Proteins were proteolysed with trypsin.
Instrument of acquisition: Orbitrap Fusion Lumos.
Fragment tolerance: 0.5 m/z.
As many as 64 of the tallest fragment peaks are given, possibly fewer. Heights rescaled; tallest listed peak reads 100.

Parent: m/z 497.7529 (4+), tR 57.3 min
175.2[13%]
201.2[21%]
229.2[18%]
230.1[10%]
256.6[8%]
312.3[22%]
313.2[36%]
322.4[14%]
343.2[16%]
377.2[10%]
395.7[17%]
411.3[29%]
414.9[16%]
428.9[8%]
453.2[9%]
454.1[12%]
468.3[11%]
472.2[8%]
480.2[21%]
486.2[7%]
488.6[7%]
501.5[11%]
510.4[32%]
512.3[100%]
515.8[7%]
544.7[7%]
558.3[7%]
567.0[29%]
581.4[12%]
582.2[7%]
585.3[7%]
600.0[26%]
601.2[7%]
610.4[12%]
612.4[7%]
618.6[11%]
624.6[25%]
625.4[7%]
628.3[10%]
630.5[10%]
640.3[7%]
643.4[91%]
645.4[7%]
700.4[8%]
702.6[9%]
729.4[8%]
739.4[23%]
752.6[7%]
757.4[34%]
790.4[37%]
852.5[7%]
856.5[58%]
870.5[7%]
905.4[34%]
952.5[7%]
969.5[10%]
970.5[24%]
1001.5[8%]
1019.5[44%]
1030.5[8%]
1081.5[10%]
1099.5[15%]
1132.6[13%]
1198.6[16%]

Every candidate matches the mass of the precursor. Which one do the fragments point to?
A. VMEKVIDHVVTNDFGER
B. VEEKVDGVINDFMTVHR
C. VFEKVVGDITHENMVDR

The peptide is VEEKVDGVINDFMTVHR (B). Match counts for b and y ions: 7 for A, 30 for B and 10 for C.

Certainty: 0.99
Fragment annotation: 175.2 = y(1), 312.3 = y(2), 411.3 = y(3), 512.3 = y(4), 256.6 = y(4)++, 643.4 = y(5), 322.4 = y(5)++, 790.4 = y(6), 395.7 = y(6)++, 905.4 = y(7), 453.2 = y(7)++, 1019.5 = y(8), 510.4 = y(8)++, 1132.6 = y(9), 567.0 = y(9)++, 702.6 = y(12)++, 544.7 = y(14)+++, 630.5 = y(16)+++, 229.2 = b(2), 486.2 = b(4), 585.3 = b(5), 700.4 = b(6), 757.4 = b(7), 856.5 = b(8), 428.9 = b(8)++, 969.5 = b(9), 1198.6 = b(11), 600.0 = b(11)++, 1001.5 = y(8)-H2O, 468.3 = b(4)-H2O, 952.5 = b(9)-NH3, 201.2 = a(2), 729.4 = a(7)